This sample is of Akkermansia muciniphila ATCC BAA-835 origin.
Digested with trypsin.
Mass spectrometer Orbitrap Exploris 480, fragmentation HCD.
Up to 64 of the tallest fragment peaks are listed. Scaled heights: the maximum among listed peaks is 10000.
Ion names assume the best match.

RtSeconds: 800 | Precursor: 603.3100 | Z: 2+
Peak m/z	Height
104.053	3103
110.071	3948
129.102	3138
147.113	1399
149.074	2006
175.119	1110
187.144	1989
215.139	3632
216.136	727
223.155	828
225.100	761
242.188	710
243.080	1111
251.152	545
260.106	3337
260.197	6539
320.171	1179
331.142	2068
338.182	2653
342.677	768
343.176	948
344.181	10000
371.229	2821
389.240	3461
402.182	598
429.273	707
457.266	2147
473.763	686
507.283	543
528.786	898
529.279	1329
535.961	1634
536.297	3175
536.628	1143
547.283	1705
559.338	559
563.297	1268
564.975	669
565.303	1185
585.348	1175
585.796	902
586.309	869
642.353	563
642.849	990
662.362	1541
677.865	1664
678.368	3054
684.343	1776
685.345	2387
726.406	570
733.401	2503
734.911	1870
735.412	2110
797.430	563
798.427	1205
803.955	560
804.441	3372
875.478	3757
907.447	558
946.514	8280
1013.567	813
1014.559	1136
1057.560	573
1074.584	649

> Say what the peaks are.
  104.053 imm. M
  175.119 y1
  243.080 b2-NH3
  260.106 b2
  331.142 b3
  402.182 b4
  473.763 y9^2
  528.786 y10-H2O^2
  529.279 y10-NH3^2
  563.297 y4
  662.362 y5
  733.401 y6
  804.441 y7
  875.478 y8
  946.514 y9
  1057.560 y10-NH3
  1074.584 y10

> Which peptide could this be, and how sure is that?
MQAAAAVMKER
Probability correct: 0.99
Also possible: none found
Likely co-fragmented peptide: LSHIANGVSKLHGEVSR [z=3] - b3 338.182, y5 547.283, y6 684.343, y7 797.430